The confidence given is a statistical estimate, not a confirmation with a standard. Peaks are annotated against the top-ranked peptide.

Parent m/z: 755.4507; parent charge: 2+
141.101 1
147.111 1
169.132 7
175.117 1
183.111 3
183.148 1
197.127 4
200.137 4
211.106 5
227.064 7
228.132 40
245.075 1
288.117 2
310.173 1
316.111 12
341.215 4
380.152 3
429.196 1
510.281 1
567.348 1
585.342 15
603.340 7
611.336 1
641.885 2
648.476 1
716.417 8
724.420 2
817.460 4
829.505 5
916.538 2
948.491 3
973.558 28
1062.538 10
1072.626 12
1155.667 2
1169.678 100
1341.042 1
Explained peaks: internal PV-28 = 169.132, y1 = 175.117, internal PV = 197.127, a2 = 200.137, b2-17 = 211.106, b2 = 228.132, b3 = 341.215, internal PVGSLL = 567.348, y11^2 = 585.342, y5 = 603.340, y12^2 = 641.885, y6 = 716.417, y7 = 829.505, y8 = 916.538, y9 = 973.558, y10 = 1072.626, y11 = 1169.678
ID: INIPVGSLLSLVER
ID confidence: 99%
Mods: none
Theoretical neutral mass: 1508.8926 Da
Error: -3.8 ppm
Matched intensity: 81%
Backbone bonds with an ion: 9 of 13
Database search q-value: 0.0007
Residues the ladder does not order: I1-N2, S10-E13

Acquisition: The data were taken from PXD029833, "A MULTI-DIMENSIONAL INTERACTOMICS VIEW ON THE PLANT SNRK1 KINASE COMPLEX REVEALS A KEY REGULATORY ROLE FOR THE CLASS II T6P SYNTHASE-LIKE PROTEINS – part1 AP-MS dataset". The sample analysed here came from Arabidopsis thaliana. Cleavage enzyme: trypsin.